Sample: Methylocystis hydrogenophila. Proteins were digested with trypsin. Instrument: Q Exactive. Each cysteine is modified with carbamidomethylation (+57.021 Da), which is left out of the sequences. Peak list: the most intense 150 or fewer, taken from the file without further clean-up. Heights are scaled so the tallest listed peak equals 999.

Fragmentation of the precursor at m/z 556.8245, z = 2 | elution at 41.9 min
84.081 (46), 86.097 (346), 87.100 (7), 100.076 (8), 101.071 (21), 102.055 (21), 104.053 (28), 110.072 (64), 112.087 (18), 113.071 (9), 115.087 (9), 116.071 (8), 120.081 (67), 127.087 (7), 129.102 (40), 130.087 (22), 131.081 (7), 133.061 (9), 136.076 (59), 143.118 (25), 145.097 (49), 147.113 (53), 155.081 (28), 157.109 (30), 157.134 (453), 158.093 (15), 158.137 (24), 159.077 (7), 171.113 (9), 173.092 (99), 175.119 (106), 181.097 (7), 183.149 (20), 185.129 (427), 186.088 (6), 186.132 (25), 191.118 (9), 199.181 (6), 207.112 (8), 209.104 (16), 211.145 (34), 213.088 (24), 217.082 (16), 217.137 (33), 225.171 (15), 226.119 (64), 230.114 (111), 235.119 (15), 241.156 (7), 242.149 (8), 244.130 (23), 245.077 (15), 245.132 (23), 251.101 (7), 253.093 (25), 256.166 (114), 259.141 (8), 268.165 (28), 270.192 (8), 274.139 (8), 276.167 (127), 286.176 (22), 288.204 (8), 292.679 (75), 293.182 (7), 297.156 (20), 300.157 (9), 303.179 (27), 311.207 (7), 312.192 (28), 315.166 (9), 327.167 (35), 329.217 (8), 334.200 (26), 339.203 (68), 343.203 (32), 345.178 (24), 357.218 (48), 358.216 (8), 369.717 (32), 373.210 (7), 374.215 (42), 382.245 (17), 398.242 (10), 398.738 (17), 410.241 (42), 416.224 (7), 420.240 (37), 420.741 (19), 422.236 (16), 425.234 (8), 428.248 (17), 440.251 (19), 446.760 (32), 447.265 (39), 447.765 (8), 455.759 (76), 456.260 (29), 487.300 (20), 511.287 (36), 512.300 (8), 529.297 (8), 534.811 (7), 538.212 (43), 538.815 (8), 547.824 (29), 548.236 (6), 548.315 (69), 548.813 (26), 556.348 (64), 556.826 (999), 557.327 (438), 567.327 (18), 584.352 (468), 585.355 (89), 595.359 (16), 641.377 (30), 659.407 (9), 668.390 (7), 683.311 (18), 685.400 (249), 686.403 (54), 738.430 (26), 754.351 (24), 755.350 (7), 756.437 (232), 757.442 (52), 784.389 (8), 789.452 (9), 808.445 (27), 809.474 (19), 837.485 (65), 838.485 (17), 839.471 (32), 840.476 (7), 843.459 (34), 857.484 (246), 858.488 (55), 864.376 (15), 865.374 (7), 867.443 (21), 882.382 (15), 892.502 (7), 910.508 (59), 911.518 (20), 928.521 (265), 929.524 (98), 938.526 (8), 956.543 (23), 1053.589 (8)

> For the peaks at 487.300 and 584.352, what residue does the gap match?
Observed 97.052, residue mass 97.053, matched to proline (P).

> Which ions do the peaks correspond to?
175.119,y1
303.179,y3
374.215,y4
487.300,y5
584.352,y6
292.679,y6++
685.400,y7
343.203,y7++
756.437,y8
857.484,y9
928.521,y10
185.129,b2
256.166,b3
357.218,b4
428.248,b5
529.297,b6
938.526,b11
157.109,y1-H2O
158.093,y1-NH3
567.327,y6-NH3
334.200,y7-H2O++
738.430,y8-H2O
369.717,y8-H2O++
839.471,y9-H2O
420.240,y9-H2O++
910.508,y10-H2O
455.759,y10-H2O++
512.300,y11-H2O++
339.203,b4-H2O
410.241,b5-H2O
511.287,b6-H2O
157.134,a2
329.217,a4
547.824,parent-H2O++
548.315,parent-NH3++
556.826,parent++
145.097,AT-CO internal
155.081,AT-H2O internal
173.092,AT internal
183.149,PI-CO internal
211.145,PI internal
226.119,ATA-H2O internal
242.149,IAG internal
244.130,ATA internal
268.165,LAT-H2O internal
274.139,TAT internal
286.176,LAT internal
312.192,TPI internal
345.178,ATAT internal
86.097,imm. L/I
112.087,imm. R-NH3
87.100,imm. L/I M+1
158.137,a2 M+1
186.132,b2 M+1
293.182,y6++ M+1
420.741,y9-H2O++ M+1
456.260,y10-H2O++ M+1
548.813,parent-NH3++ M+1
557.327,parent++ M+1
585.355,y6 M+1
686.403,y7 M+1
757.442,y8 M+1
840.476,y9-H2O M+1
858.488,y9 M+1
911.518,y10-H2O M+1
929.524,y10 M+1

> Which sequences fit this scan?
#1 ALATATPIAGAR	very high, 99%
Probably co-isolated: RLPEVIETR/2 at m/z 556.82, with b2 270.192, y2 276.167, b5 595.359, b7 837.485, y7 843.459, y8 956.543